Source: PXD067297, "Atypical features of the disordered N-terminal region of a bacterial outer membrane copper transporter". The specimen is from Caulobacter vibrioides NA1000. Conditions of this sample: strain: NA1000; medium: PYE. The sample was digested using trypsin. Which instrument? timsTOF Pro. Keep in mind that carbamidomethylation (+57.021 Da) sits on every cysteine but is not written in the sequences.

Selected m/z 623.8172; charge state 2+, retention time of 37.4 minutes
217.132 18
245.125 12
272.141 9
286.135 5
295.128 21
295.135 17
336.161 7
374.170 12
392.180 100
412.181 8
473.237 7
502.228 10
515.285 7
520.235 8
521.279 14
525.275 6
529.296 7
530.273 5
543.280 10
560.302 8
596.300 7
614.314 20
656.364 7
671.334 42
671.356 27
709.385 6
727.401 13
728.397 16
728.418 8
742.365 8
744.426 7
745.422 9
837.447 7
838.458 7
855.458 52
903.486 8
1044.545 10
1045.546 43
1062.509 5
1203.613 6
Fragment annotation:
y2	295.128
y3	392.180
y4	520.235
y10	1062.509
b7	614.314
b8	727.401
b9	855.458
y3-H2O	374.170
y4-H2O	502.228
b7-H2O	596.300
b8-H2O	709.385
b9-H2O	837.447
int. PTSSGL	543.280
b9-H2O 13C	838.458
Peptide call: LAPTSSGLQPFE, 0.90
Molecular formula: C56H87N13O19; Mass error: -3.4 ppm; Intensity explained: 46%; Bonds covered: 5 of 11; Taxon: Caulobacter vibrioides; Precursor neutral mass: 1245.620 Da; Order not shown by the fragments: L1-A2, P3-G7, F11-E12